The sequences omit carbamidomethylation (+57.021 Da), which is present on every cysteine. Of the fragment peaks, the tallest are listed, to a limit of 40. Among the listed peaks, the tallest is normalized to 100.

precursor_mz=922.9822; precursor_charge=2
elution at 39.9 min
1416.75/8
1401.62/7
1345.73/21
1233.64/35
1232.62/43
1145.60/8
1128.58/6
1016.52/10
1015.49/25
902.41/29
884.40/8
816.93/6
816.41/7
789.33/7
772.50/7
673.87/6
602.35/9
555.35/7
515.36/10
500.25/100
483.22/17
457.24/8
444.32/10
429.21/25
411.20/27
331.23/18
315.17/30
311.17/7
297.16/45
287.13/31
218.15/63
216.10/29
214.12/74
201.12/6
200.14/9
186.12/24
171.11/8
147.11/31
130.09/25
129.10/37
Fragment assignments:
| m/z | ion |
|---|---|
| 129.10 | y1-H2O |
| 130.09 | y1-NH3 |
| 147.11 | y1 |
| 186.12 | a2 |
| 200.14 | y2-H2O |
| 201.12 | y2-NH3 |
| 214.12 | b2 |
| 216.10 | int. TN |
| 218.15 | y2 |
| 287.13 | int. TNA |
| 297.16 | b3-H2O |
| 315.17 | b3 |
| 331.23 | y3 |
| 411.20 | b4-H2O |
| 429.21 | b4 |
| 444.32 | y4 |
| 483.22 | b5-NH3 |
| 500.25 | b5 |
| 515.36 | y5 |
| 772.50 | y7 |
| 1128.58 | y10-NH3 |
| 1145.60 | y10 |
| 1232.62 | y11 |
| 1345.73 | y12 |
| 1416.75 | y13 |
Proposed sequence: [Carbamyl]-GITNALSEEDKEALIAK [near certain, 99%]
PTMs: carbamylation on the N-terminus; Elemental formula: C78H133N21O30; Monoisotopic mass: 1843.9527 Da; Precursor error: -1.6 ppm; Bond coverage: 12 of 16; Observed mass: 1843.950 Da; Order not shown by the fragments: G1-I2, E8-D10, K11-E12

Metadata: Sample: Homo sapiens. Experimental condition: material: lung tissue; clinical group: lung squamous cell carcinoma tumor; method: label-free LC-MS/MS, Q Exactive, basic reversed-phase fractionation; fraction: bRPLC fraction 07. For these spectra the fragmentation method was HCD.